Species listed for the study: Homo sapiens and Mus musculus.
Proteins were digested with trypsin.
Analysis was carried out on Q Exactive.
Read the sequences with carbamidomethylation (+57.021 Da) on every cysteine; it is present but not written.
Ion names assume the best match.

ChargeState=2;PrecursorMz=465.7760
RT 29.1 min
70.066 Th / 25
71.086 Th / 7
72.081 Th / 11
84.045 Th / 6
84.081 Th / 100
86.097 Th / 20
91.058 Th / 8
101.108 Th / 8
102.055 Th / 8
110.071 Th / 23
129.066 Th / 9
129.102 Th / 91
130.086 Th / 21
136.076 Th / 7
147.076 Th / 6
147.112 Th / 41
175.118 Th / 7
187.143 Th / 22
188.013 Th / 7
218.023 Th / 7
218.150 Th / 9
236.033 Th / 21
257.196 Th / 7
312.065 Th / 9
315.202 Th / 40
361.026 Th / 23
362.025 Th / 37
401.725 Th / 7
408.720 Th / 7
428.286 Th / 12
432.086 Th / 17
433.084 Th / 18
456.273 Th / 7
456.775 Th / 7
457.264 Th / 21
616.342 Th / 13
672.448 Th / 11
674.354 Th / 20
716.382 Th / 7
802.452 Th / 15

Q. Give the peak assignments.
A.
imm(K-NH3): 84.081
y1-H2O: 129.102
y1: 147.112
y3: 315.202
imm(P): 70.066
parent-NH3++: 457.264
y1-NH3: 130.086
imm(L/I): 86.097
y6: 674.354
y7: 802.452
b5: 616.342
y4: 428.286
y2: 218.150
a1: 101.108
parent-H2O++: 456.775
b2: 257.196
y7++: 401.725

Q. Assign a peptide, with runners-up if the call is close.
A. KKMDIPAK
Probability correct: 99%

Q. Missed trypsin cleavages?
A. Uncut after K1 and K2; total 2.

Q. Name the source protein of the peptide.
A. RNA-binding protein RO60 (RO60, P10155, Homo sapiens), residues 488 to 495 (shared; other genes: 1).

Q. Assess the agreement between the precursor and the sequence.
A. Compared with the calculated m/z (465.7757), the error amounts to +0.7 ppm.

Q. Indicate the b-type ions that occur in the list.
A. b2 and b5.